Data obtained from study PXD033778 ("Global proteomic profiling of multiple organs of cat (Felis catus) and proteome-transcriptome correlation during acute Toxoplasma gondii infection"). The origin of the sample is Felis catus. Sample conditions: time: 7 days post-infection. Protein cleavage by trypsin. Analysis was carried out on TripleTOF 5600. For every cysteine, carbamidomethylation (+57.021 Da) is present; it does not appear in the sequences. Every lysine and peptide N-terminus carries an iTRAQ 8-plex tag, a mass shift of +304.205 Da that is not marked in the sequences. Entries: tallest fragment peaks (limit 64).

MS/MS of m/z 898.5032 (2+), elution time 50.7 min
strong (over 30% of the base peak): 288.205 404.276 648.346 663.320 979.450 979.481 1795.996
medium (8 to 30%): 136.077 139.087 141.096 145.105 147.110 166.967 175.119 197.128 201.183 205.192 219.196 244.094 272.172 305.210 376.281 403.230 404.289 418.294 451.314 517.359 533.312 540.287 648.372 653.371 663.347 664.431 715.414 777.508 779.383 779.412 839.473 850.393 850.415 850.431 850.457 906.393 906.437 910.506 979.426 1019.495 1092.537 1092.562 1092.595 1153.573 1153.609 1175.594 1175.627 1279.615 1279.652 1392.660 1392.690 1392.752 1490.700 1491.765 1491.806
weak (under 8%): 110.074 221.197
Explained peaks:
* 175.12 = y1
* 305.21 = intact tag
* 376.28 = a1
* 404.28 = b1
* 517.36 = b2
* 663.32 = y6
* 664.43 = b3
* 777.51 = b4
* 906.39 = y9
* 1019.50 = y10
* 1279.65 = y12
* 1392.75 = y13
* 1796.00 = prec
Sequence: VLFLLGADGGCITR
Confidence: confident, 99%
Not ruled out: none
Chemical formula: C73[13C]7H134N21[15N]O22S
Monoisotopic mass: 1794.9969 Da
Explained intensity: 27%
Bonds covered: 7 of 13
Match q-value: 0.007
Organism: Felis catus
Neutral mass: 1794.992 Da
Order not shown by the fragments: G6-D8, G9-T13